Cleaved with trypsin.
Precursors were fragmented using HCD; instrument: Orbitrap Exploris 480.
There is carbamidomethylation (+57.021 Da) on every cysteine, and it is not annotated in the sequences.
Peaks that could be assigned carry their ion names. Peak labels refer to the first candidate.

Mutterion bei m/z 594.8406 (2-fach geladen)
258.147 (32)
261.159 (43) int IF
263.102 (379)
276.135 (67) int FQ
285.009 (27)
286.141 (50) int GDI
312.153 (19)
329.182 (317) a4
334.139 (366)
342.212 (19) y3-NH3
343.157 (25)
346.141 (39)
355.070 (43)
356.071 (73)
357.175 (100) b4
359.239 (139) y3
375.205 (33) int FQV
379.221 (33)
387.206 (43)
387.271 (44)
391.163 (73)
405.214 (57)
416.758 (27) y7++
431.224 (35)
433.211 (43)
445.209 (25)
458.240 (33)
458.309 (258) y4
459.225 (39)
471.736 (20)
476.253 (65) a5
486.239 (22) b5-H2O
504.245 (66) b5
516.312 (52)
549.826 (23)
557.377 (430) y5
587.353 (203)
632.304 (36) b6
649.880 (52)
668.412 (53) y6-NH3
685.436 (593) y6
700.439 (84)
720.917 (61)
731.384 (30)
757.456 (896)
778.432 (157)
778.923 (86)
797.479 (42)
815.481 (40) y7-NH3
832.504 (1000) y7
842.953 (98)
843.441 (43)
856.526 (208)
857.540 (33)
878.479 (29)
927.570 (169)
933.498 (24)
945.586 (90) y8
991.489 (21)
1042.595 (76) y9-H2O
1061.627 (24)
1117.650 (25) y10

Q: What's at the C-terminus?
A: The residue is arginine (R).

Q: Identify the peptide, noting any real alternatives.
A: AGDIFQVVLAR (confidence 99%)
Probable second peptide in the scan: FDAVGLAELVR [z=2] - b2 263.10, b3 334.14, y3 387.27, b4 433.21, y4 516.31, y5 587.35, y6 700.44, y7 757.46, y8 856.53